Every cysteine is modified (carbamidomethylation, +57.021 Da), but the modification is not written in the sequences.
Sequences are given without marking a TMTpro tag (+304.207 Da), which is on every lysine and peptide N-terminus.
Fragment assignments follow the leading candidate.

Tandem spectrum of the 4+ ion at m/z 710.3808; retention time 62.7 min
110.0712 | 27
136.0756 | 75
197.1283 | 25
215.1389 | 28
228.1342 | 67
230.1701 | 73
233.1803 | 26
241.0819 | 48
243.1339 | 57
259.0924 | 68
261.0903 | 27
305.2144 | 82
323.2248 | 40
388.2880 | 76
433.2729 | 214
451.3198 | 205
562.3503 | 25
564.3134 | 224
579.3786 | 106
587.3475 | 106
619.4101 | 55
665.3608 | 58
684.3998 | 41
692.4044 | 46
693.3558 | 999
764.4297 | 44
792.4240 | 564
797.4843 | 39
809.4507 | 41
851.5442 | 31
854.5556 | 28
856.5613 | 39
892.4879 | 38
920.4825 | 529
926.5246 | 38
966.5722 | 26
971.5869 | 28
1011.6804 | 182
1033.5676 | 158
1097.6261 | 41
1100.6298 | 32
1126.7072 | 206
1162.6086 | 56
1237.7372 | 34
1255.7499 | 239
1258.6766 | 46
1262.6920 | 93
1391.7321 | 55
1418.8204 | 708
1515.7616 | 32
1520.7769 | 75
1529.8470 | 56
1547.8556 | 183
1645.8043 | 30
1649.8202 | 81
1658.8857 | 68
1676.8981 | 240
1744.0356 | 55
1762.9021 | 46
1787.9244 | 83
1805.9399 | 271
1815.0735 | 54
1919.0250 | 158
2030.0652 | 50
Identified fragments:
ion	m/z
y1 +K	451.3198
y2 +Q	579.3786
y3 +K	1011.6804
y4 +D	1126.7072
y5 +E	1255.7499
y6 +Y	1418.8204
y7 +E	1547.8556
y8 +E	1676.8981
y9 +E	1805.9399
y10 +L	1919.0250
b1 +Q	433.2729
b2 +M	564.3134
b3 +E	693.3558
b4 +V	792.4240
b5 +Q	920.4825
b6 +L	1033.5676
b7 +E	1162.6086
y2-NH3	562.3503
y5-H2O	1237.7372
y7-H2O	1529.8470
y8-H2O	1658.8857
y9-H2O	1787.9244
y11-NH3	2030.0652
a3	665.3608
a4	764.4297
a5	892.4879
internal LE-CO	215.1389
internal VQ	228.1342
internal EE-H2O	241.0819
internal LE	243.1339
internal EE	259.0924
internal ME	261.0903
immonium Y	136.0756
whole tag	305.2144
Top candidate: QMEVQLEEEYEDKQK [0.99]
Mods: only the fixed ones; Chemical formula: C105[13C]21H203N23[15N]6O41S; Theoretical neutral mass: 2837.4939 Da; Mass error: +0.1 ppm; Matched intensity: 81%; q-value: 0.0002; Measured neutral mass: 2837.494 Da; Residues the ladder does not order: none

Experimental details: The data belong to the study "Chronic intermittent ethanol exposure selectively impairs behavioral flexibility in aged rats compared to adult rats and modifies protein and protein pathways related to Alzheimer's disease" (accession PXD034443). Origin (species): Rattus norvegicus. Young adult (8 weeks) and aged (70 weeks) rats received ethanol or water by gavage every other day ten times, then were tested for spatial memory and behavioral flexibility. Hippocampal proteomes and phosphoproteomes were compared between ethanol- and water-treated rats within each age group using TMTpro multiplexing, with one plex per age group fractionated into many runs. Sample conditions: material: hippocampus; time: young adult (8 weeks old at start); tmt mix: ethanol gavage and water gavage rats; fraction: 16. Protease: trypsin. Source instrument: Q Exactive HF.